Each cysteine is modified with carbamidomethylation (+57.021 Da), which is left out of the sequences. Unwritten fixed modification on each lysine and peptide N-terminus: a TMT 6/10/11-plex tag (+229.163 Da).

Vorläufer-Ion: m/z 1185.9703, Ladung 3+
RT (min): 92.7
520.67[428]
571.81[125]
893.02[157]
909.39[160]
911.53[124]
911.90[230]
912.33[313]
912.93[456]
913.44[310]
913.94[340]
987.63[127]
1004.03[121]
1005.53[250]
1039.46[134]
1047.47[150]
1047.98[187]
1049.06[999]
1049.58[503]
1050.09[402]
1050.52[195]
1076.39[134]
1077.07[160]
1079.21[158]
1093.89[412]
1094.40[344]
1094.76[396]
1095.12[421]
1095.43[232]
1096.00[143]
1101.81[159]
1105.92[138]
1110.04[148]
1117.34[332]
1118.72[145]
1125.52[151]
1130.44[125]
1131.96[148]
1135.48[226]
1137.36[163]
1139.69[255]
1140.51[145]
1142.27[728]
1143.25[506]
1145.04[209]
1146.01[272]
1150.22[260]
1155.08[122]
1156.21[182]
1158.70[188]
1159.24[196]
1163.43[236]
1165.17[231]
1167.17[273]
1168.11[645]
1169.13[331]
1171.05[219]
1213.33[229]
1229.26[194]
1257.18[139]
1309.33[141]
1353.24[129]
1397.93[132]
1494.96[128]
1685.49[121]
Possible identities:
- ASSEAPEELIVEAEVVDAEESPSATVVVIK	0.60
Fragment ions: 1125.52 -> b9-H2O | 1155.08 -> b20-H2O++

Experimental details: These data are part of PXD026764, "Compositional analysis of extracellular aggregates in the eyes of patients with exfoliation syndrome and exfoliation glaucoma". Taxonomy: Homo sapiens. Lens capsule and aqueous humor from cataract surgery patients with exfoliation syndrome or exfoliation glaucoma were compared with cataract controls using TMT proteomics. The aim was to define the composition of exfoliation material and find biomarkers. The peptides come from proteins digested with trypsin. Instrument = Orbitrap Fusion; fragmentation = CID. Expect fragment mass errors of up to 0.5 m/z.